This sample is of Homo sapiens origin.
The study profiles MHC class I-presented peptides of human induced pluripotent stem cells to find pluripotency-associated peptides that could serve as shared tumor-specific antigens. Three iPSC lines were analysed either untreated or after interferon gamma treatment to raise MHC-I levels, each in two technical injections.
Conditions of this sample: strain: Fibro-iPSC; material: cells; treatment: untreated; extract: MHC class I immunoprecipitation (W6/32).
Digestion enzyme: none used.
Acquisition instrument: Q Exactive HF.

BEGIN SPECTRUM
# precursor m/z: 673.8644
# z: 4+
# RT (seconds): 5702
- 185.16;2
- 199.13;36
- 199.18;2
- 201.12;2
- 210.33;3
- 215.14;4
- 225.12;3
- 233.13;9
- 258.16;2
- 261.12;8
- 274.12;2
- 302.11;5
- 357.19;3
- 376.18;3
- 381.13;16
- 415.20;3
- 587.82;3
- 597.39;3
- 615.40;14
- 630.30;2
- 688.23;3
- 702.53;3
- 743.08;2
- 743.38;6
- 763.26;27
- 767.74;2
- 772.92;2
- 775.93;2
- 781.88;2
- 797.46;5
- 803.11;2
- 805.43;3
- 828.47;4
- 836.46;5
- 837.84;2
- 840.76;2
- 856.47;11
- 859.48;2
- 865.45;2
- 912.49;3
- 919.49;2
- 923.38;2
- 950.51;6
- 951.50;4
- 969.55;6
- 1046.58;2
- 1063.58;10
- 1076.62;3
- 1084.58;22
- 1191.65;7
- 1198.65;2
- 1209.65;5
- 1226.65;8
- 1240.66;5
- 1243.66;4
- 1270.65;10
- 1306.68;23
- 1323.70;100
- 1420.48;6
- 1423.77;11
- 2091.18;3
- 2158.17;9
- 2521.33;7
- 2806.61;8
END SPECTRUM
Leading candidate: ATDWRLILDWVPYINGKFKKDN
Match confidence: almost certain, 99%
Lower-ranked matches: none
Molecular formula: C127H190N32O33 | Mass error: +4.2 ppm | Explained intensity: 51% | Cleavages seen: 12 of 21 | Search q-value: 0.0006 | Species: Homo sapiens | Precursor neutral mass: 2691.428 Da | Order not shown by the fragments: A1-R5, G16-K19, K20-N22
What each peak is:
233.13  int PY-CO
261.12  int PY
274.12  int DW-CO
302.11  int DW
376.18  y3
415.20  int LDW
630.30  b5
743.38  b6
828.47  a7
836.46  y7
856.47  b7
950.51  y8
969.55  b8
1063.58  y9
1084.58  b9
1226.65  y10
1270.65  b10
1306.68  y11-NH3
1323.70  y11